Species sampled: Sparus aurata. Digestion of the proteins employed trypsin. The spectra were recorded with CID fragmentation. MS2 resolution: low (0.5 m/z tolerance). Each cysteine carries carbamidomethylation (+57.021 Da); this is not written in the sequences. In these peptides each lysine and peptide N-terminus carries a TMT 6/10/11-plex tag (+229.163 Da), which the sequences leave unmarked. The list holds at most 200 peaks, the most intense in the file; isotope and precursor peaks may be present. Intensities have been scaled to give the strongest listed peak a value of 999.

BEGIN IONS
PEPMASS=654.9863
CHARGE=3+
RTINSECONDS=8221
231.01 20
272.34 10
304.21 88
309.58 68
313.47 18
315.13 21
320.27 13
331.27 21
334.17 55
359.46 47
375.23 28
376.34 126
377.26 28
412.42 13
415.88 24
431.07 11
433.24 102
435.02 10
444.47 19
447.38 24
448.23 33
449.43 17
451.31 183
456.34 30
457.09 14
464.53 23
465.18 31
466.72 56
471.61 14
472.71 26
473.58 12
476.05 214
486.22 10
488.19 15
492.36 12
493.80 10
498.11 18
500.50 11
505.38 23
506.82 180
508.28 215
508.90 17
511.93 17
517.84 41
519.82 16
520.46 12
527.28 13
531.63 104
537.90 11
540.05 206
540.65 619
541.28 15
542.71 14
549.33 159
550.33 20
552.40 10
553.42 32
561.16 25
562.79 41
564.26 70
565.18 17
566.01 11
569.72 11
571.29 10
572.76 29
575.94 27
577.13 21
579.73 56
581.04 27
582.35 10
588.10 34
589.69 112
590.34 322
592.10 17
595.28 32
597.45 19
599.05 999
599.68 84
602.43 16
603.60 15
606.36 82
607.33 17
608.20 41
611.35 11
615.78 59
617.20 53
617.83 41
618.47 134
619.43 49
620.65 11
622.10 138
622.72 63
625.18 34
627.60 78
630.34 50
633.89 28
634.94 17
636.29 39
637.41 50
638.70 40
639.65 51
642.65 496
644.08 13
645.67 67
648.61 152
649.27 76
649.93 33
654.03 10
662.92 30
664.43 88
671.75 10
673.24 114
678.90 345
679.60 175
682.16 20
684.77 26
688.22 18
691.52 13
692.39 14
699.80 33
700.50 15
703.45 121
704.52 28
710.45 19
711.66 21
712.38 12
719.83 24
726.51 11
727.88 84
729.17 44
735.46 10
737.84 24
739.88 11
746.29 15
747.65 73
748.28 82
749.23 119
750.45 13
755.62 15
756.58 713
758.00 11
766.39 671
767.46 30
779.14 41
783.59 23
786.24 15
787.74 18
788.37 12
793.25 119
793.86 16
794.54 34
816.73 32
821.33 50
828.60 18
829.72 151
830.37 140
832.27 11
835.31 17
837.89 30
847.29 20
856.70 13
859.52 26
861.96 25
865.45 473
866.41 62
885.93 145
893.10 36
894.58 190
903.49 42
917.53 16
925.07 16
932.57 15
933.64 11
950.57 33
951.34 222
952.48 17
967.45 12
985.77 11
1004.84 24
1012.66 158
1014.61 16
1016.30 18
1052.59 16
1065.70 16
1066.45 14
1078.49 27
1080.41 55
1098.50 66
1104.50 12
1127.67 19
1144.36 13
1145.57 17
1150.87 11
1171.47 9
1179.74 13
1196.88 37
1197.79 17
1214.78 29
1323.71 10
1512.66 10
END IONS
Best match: AM[Oxidation]GIMN[Deamidated]SFVSDIFER
Confidence: very likely, 95%
Also possible: nothing close
Modified residues: oxidation on M2 and deamidation on N6
Formula: C83[13C]4H136N19[15N]O27S2
Bonds covered: 10 of 14
Assignments: [(304.21, "y2"), (451.31, "y3"), (564.26, "y4"), (679.60, "y5"), (766.39, "y6"), (865.45, "y7"), (1012.66, "y8"), (506.82, "y8(2+)"), (673.24, "y11(2+)"), (448.23, "b2"), (505.38, "b3"), (618.47, "b4"), (951.34, "b7"), (1098.50, "b8"), (599.68, "b9(2+)"), (642.65, "b10(2+)"), (756.58, "b12(2+)"), (830.37, "b13(2+)"), (664.43, "y11-18(2+)"), (540.65, "b8-18(2+)"), (885.93, "b14-18(2+)"), (433.24, "y7(2+) or y3-18"), (590.34, "b9-18(2+) or a4"), (565.18, "y4 isotope"), (619.43, "b4 isotope"), (767.46, "y6 isotope"), (866.41, "y7 isotope"), (952.48, "b7 isotope")]